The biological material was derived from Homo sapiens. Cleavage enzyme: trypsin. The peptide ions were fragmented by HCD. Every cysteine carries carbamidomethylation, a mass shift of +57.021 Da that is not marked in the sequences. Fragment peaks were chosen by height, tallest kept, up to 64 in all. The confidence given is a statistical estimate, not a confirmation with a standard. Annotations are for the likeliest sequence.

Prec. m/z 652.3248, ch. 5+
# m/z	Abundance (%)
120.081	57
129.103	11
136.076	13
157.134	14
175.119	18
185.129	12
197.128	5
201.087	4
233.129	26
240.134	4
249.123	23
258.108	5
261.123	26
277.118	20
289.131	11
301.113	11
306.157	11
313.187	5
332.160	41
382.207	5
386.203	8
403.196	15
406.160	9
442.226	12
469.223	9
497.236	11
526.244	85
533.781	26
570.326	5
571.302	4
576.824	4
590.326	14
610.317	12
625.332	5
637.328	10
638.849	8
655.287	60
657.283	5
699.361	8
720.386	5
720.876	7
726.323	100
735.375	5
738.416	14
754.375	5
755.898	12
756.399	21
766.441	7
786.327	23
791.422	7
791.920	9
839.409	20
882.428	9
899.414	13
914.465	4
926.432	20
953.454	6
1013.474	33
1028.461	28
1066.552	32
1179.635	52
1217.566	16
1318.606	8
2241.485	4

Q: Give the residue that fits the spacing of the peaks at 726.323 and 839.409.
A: Subtraction gives 113.086, which matches the residue mass of leucine or isoleucine (L/I) (113.084).

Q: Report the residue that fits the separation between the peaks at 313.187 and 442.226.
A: Delta = 129.039; match: glutamate (E) (residue mass 129.043).

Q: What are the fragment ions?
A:
726.323,y6
526.244,y4
655.287,y5
120.081,F immonium
1179.635,b11
332.160,int. PYA
1013.474,y9
1066.552,b10
533.781,b10^2
261.123,int. PY
233.129,int. PY-CO
756.399,b14^2 iso1
926.432,y8
839.409,y7
175.119,y1
1217.566,y11
403.196,int. PYAA
590.326,b11^2
157.134,a2
136.076,Y immonium
755.898,b14^2
610.317,int. PVGQDI
442.226,b4
185.129,b2
289.131,y2-NH3
301.113,int. GQD
497.236,int. PVGQD
306.157,y2
469.223,y3
791.920,b15^2 iso1
386.203,int. QEK
1318.606,y12
638.849,b12^2
791.422,b15^2
766.441,b7
382.207,int. PVGQ
197.128,int. PV
720.386,b13^2
258.108,int. QE
313.187,b3
570.326,b5
201.087,int. AE

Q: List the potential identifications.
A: LAQEKPVGQDIPYAAMGGLTGFSSLAEGYMR
Probability: 0.99
Runners-up: none found

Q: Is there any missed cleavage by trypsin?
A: None.